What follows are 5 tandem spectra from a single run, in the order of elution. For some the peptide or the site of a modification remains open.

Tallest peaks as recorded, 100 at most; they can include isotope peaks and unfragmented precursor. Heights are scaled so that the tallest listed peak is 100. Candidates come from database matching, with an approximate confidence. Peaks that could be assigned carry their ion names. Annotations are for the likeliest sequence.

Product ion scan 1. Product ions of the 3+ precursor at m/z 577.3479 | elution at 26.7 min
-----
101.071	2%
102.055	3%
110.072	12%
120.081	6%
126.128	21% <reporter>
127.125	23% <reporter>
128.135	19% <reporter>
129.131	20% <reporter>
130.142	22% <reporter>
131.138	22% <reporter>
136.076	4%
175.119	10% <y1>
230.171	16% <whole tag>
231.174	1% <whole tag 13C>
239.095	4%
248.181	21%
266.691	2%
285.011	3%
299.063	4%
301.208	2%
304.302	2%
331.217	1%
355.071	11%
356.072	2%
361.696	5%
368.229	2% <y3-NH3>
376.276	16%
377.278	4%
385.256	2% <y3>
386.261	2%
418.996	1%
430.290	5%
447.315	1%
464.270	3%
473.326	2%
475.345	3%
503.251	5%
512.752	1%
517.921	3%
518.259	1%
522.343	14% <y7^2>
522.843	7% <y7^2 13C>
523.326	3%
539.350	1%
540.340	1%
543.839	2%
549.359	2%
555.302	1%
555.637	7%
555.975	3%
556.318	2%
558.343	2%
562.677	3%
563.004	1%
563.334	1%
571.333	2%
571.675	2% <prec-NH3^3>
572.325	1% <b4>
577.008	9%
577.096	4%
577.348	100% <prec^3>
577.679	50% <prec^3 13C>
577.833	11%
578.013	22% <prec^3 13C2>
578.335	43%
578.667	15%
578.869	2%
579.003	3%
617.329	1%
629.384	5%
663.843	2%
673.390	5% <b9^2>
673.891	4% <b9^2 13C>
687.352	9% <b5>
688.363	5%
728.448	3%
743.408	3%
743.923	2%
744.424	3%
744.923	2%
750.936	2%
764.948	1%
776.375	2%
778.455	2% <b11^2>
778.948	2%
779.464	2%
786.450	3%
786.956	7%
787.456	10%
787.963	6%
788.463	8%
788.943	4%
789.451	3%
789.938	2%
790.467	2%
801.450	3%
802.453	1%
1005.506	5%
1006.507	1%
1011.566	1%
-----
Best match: [TMT6plex]-GSTPDSTLK[TMT6plex]PLR (70%); else anything else (30%)

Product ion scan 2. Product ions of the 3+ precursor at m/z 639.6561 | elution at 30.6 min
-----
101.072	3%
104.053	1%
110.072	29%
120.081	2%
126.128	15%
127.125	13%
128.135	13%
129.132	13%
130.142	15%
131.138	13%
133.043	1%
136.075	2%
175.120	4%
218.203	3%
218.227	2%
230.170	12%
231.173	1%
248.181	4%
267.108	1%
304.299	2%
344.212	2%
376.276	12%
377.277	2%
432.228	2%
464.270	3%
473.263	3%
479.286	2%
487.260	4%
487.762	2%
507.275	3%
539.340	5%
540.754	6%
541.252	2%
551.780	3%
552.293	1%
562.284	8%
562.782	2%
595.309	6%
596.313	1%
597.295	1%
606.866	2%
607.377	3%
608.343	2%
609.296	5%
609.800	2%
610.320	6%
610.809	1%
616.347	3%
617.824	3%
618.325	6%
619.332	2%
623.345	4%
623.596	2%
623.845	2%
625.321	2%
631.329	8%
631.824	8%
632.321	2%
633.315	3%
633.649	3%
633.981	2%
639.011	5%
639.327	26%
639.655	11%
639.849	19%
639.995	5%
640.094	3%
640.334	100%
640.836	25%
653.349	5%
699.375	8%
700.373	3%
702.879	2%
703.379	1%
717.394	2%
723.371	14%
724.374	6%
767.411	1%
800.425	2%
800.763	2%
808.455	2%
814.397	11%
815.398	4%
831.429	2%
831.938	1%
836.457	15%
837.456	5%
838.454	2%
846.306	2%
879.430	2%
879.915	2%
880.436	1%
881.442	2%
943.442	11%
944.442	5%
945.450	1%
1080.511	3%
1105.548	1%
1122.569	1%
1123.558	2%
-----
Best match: no confident match

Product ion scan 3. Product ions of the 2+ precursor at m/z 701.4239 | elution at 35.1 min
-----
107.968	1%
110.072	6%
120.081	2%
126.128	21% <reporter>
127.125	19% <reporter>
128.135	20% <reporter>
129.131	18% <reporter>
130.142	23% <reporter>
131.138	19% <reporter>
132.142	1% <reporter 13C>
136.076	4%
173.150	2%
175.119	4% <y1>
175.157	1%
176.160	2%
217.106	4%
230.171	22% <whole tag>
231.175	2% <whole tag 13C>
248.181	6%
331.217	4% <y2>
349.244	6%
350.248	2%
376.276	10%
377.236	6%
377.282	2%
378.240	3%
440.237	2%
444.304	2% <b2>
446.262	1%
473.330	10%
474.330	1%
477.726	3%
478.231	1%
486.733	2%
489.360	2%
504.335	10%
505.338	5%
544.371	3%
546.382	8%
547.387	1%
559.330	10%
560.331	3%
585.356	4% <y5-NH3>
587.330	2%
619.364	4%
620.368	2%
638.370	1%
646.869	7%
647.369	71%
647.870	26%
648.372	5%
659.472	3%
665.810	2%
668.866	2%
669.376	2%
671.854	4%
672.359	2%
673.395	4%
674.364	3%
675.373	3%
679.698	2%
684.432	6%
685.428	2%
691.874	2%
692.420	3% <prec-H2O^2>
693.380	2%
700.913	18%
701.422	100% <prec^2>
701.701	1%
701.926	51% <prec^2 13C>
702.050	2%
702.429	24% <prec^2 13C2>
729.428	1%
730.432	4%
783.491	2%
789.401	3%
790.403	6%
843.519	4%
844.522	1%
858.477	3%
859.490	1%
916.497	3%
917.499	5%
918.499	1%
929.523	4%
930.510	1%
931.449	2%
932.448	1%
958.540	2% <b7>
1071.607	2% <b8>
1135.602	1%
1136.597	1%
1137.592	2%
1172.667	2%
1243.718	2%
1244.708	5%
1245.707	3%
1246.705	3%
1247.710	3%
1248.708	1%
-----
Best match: [TMT6plex]-LTENLSALRR (40%); else anything else (60%)

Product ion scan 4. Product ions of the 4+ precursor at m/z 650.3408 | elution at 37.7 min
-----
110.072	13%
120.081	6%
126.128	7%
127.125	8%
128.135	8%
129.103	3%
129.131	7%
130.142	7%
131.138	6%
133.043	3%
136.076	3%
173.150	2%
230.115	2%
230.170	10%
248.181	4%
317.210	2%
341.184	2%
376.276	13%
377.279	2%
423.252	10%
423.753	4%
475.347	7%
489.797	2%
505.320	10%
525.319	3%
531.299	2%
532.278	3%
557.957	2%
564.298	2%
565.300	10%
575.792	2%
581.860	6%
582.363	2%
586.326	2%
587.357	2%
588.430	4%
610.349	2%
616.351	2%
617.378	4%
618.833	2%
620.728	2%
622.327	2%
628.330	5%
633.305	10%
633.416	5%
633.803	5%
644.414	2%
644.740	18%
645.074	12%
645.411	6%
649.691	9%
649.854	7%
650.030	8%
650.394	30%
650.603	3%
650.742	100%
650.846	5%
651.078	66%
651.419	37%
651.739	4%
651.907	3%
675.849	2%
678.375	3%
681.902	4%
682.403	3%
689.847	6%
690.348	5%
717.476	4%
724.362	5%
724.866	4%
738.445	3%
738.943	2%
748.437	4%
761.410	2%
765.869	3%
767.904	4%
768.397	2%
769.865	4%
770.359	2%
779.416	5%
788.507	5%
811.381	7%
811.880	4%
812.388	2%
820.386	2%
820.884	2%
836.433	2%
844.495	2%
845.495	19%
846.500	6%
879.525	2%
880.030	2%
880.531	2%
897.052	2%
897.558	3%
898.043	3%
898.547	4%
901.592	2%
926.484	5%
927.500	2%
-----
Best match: no peptide assigned

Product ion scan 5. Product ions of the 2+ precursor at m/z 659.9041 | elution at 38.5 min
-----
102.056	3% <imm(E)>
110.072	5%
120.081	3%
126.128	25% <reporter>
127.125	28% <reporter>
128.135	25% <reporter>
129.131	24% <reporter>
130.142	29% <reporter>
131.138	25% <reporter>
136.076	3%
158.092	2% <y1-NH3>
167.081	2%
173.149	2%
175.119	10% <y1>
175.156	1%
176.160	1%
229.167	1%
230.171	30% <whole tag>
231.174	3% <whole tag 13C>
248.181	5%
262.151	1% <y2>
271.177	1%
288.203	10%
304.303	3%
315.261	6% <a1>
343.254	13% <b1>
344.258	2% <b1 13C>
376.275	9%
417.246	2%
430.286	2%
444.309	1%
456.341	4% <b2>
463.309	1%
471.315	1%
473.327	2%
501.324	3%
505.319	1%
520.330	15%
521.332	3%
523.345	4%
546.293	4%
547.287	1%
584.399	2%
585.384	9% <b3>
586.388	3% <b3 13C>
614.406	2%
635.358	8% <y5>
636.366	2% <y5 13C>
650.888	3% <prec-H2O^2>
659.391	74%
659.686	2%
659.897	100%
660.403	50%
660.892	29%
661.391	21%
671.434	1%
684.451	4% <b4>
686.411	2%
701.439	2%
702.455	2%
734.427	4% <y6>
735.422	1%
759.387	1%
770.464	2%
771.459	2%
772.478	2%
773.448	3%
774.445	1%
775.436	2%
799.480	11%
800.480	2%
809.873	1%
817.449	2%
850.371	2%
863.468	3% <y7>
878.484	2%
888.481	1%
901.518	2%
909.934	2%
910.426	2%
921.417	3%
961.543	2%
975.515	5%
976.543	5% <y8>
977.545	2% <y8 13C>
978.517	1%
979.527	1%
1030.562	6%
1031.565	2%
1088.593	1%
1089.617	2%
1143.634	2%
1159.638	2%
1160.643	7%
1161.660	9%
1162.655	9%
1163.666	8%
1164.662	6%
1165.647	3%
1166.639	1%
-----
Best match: [TMT6plex]-IIEVM[Oxidation]ILSR (85%); else anything else (15%)
Error: +3.3 ppm | Organism: Rattus norvegicus

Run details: Species sampled: Rattus norvegicus. Recorded for this sample: material: adenohypophysis; multiplexed conditions: negative control and GnRH (gonadorelin) treated. Cleaved with trypsin. Instrument: Q Exactive HF; fragmentation: HCD.